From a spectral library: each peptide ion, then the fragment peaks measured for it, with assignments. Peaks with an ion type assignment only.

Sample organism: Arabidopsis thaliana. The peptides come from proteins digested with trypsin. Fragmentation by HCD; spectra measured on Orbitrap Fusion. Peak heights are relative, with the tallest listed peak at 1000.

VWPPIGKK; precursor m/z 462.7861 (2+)
84.0806 | 37 imm. K-NH3
86.0963 | 46 imm. L/I
129.1021 | 70 y1-H2O
130.0862 | 23 y1-NH3
147.1127 | 36 y1
159.0915 | 79 imm. W
167.1181 | 12 int(PP-CO)
183.1489 | 25 int(PI-CO)
186.1235 | 48 int(GK)
195.1128 | 21 int(PP)
211.1437 | 23 int(PI)
258.1600 | 284 a2
268.1655 | 12 int(PIG)
271.6864 | 38 y5++
286.1550 | 162 b2
299.2082 | 11 int(IGK)
308.1973 | 22 int(PPI)
320.2129 | 260 y6++
332.2285 | 45 y3
365.2187 | 24 int(PPIG)
396.2601 | 44 int(PIGK)
445.3126 | 23 y4
493.3127 | 139 int(PPIGK)
542.3658 | 215 y5
639.4179 | 1000 y6
825.4932 | 11 y7
Probability: 0.98

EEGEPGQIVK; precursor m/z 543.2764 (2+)
84.0453 | 103 imm. E-H2O
84.0813 | 28 imm. K-NH3
102.0562 | 249 a1
129.1034 | 51 y1-H2O
147.1142 | 94 y1
159.0782 | 40 int(EG-CO)
187.0738 | 430 int(EG)
231.1013 | 152 a2
241.0854 | 206 b2-H2O
246.1838 | 52 y2
259.0944 | 50 b2
283.1447 | 200 int(PGQ)
298.1078 | 96 b3-H2O
316.1181 | 28 b3
321.2076 | 233 y6++
359.2707 | 32 y3
396.2304 | 188 int(PGQI)
487.3294 | 33 y4
495.3012 | 91 int(PGQIV)
624.3690 | 35 y6-NH3
641.4090 | 1000 y6
827.4763 | 192 y8
Probability: 0.99

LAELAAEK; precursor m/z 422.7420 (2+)
86.0962 | 1000 imm. L/I
157.1337 | 375 a2
173.0925 | 113 int(AE-CO)
185.1286 | 159 b2
201.0863 | 105 int(AE)
276.1557 | 123 y2
347.1920 | 186 y3
418.2304 | 281 y4
731.4000 | 275 y7
Probability: 0.95

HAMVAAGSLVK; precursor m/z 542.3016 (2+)
84.0805 | 90 imm. K-NH3
86.0962 | 224 imm. L/I
110.0710 | 893 imm. H
129.1018 | 157 y1-H2O
130.0859 | 159 y1-NH3
147.1125 | 314 y1
181.1081 | 415 a2
209.1031 | 1000 b2
228.1703 | 29 y2-H2O
246.1810 | 203 y2
291.1458 | 45 b6++
302.1533 | 31 int(AMV)
322.1331 | 243 b3-H2O
340.1432 | 160 b3
354.1676 | 79 b8-H2O++
359.2659 | 49 y3
363.1757 | 49 b8++
373.1909 | 37 int(AMVA)
411.2175 | 43 a4
439.2115 | 157 b4
446.2965 | 61 y4
503.3176 | 94 y5
510.2490 | 90 b5
533.2953 | 149 precursor-H2O++
574.3562 | 97 y6
581.2844 | 96 b6
638.3063 | 84 b7
645.3903 | 225 y7
697.3439 | 21 a8
707.3284 | 212 b8-H2O
725.3370 | 309 b8
744.4595 | 226 y8
810.4304 | 46 a9
820.4095 | 228 b9-H2O
838.4211 | 149 b9
875.4980 | 597 y9
937.4847 | 84 b10
946.5342 | 414 y10
Probability: 0.99

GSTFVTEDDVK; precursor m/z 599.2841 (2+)
120.0805 | 256 imm. F
129.1019 | 83 y1-H2O
130.0858 | 50 y1-NH3
145.0605 | 31 b2
147.1124 | 128 y1
201.1232 | 39 int(VT)
219.1491 | 120 int(FV-CO)
221.1282 | 386 int(TF-CO)
228.0977 | 342 b3-H2O
231.1126 | 84 int(TF-H2O)
246.1083 | 58 b3
246.1810 | 256 y2
247.1441 | 60 int(FV)
249.1231 | 211 int(TF)
330.1829 | 56 int(TFV-H2O)
346.1249 | 44 int(TED)
348.1918 | 33 int(TFV)
360.1031 | 36 int(EDD)
361.2086 | 109 y3
365.1813 | 49 a4
375.1667 | 114 b4-H2O
393.1766 | 49 b4
461.1508 | 160 int(TEDD)
476.2343 | 127 y4
518.2533 | 88 y9-H2O++
587.2661 | 36 y5-H2O
605.2762 | 154 y5
688.3133 | 44 y6-H2O
706.3239 | 1000 y6
787.3787 | 37 y7-H2O
805.3922 | 854 y7
952.4587 | 352 y8
1053.5138 | 40 y9
Probability: 0.99